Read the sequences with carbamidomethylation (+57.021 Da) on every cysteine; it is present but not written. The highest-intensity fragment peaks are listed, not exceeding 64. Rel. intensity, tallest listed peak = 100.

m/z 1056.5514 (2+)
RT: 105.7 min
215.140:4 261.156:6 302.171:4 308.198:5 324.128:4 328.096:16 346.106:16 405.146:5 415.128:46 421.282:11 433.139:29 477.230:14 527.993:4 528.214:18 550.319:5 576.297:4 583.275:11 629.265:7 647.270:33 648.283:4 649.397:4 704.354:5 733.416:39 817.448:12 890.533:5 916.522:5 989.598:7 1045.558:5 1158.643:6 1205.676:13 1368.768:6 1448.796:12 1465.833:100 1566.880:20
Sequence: (pyro)-QSM(ox)SLTPPLIEVLQVTDNK, probability 0.99
PTMs: cyclisation to pyroglutamate on the N-terminus and oxidation on M3 | Formula: C92H154N22O32S | Precursor mass error: +2.9 ppm | Share of listed intensity explained: 91% | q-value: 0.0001 | Order not fixed by the main ion series: Q1-M3, P8-L9, T16-D17, N18-K19
Fragment annotation: 215.14 int. LT, 261.16 y(2), 302.17 int. SLT, 308.20 int. PPL, 328.10 b(3)-H2O, 346.11 b(3), 405.15 a(4), 415.13 b(4)-H2O, 421.28 int. PPLI, 433.14 b(4), 477.23 y(4), 528.21 b(5)-H2O, 576.30 y(5), 583.28 b(6)-CH4SO, 629.27 b(6)-H2O, 647.27 b(6), 649.40 int. PPLIEV, 704.35 y(6), 733.42 y(13)++, 817.45 y(7), 916.52 y(8), 1045.56 y(9), 1158.64 y(10), 1368.77 y(12), 1448.80 y(13)-NH3, 1465.83 y(13), 1566.88 y(14)

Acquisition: Derived from Homo sapiens. enzyme=trypsin. Which instrument and fragmentation? Q Exactive HF and HCD.